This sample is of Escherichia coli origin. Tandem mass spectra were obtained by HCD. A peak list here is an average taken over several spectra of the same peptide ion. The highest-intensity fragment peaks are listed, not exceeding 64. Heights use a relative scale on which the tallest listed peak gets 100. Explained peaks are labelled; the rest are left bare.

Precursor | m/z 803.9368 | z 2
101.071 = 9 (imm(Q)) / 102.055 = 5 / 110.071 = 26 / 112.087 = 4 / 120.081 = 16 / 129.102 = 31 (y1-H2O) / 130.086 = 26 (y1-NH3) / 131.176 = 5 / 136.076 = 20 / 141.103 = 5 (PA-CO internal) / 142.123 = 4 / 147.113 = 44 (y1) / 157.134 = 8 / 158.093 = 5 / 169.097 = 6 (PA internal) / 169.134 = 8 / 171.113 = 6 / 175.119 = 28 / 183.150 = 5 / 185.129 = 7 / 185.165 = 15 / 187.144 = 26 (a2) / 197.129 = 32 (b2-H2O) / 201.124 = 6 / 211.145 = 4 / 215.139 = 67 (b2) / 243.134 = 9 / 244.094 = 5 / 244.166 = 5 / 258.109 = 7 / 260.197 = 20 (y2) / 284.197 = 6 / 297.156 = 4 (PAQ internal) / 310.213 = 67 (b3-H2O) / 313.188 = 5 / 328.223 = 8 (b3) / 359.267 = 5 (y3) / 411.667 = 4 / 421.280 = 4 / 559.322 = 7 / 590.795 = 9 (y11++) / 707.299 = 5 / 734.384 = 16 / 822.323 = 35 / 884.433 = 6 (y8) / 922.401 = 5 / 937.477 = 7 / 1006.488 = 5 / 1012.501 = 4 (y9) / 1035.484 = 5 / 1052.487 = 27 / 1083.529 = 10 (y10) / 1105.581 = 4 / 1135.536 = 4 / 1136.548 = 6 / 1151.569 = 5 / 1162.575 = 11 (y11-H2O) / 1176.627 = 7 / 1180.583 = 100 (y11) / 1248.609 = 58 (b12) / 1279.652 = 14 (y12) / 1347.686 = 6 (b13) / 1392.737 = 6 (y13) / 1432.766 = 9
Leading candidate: LTIVPAQTSAEDVLK with a sodium ion in place of a proton (+21.982 Da) (unlocalised)
Match probability: 99%
From protein: Carbamoyl phosphate synthase small chain (carA, P0A6F1)
Position in protein: 216-230